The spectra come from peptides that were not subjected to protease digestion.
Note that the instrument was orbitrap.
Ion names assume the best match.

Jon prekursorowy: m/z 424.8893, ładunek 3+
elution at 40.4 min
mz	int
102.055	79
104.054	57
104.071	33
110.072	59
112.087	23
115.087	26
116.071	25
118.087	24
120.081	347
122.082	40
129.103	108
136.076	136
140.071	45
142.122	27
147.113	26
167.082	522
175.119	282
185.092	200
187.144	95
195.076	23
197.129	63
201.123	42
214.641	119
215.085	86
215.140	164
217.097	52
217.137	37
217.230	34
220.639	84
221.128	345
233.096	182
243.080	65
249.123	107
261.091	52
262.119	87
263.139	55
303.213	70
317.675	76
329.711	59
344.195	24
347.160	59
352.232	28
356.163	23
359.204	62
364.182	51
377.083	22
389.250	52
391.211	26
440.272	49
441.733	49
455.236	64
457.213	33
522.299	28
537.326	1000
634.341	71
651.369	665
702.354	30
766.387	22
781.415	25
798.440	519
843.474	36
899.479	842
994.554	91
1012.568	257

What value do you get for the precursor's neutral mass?
1271.646 Da = 3 × (m/z − 1.00728).

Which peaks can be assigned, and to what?
175.12 (y1 +R); 303.21 (y2 +K); 440.27 (y3 +H); 220.64 (y3(2+)); 537.33 (y4 +P); 651.37 (y5 +N); 798.44 (y6 +F); 899.48 (y7 +T); 1012.57 (y8 +L); 261.09 (b2 +EM); 634.34 (y5-17); 317.68 (y5-17(2+)); 781.42 (y6-17); 391.21 (y6-17(2+)); 441.73 (y7-17(2+)); 994.55 (y8-18); 243.08 (b2-18); 356.16 (b3-18); 457.21 (b4-18); 102.06 (a1); 233.10 (a2); 187.14 (internal-LT-28); 197.13 (internal-LT-18); 215.14 (internal-LT); 221.13 (internal-TF-28); 249.12 (internal-TF); 262.12 (internal-FN); 104.05 (imm. M); 110.07 (imm. H); 112.09 (imm. R-17); 120.08 (imm. F)

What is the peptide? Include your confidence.
#1 EMLTFNPHKR (99%)

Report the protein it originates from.
Cyclin-dependent kinase 4 (CDK4, P11802), residues 274 to 283.

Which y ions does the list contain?
y1, y2, y3, y4, y5, y6, y7 and y8.

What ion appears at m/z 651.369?
Ion: y5. m/z: 651.369. Corresponds to the last 5 residues (NPHKR), charge 1+.